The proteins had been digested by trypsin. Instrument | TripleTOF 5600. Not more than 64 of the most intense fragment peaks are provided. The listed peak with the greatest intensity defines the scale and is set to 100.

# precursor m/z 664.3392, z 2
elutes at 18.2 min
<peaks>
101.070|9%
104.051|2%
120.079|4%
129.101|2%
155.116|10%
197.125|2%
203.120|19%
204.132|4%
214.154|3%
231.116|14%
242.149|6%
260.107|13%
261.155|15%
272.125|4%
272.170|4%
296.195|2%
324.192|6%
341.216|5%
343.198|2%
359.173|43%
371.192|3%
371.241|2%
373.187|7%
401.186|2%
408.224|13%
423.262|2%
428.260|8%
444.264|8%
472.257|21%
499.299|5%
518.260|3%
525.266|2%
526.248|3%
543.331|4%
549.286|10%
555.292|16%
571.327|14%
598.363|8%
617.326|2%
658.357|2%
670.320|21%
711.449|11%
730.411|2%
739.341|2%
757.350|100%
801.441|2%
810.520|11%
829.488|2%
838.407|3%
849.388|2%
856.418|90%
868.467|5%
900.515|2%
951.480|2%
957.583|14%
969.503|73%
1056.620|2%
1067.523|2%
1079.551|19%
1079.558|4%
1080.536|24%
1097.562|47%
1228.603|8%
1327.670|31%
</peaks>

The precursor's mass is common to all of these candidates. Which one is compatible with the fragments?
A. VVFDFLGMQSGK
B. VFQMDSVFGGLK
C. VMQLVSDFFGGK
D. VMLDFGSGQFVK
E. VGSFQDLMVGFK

Candidate C. The number of matched b and y ions is 2 for A, 1 for B, 17 for C, 4 for D and 1 for E.

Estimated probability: 0.99
Fragment matches:
imm(Q): 101.070
imm(M): 104.051
imm(F): 120.079
y1-H2O: 129.101
a2: 203.120
y2: 204.132
int. QL-CO: 214.154
b2: 231.116
int. QL: 242.149
int. MQ: 260.107
y3: 261.155
int. QLV: 341.216
b3: 359.173
int. MQL: 373.187
y4: 408.224
a4: 444.264
b4: 472.257
a5: 543.331
y10 2+: 549.286
y5: 555.292
b5: 571.327
b6: 658.357
y6: 670.320
y7-H2O: 739.341
y7: 757.350
y8-H2O: 838.407
y8: 856.418
y9: 969.503
b9: 1067.523
y10-H2O: 1079.551
y10-NH3: 1080.536
y10: 1097.562
y11: 1228.603
prec: 1327.670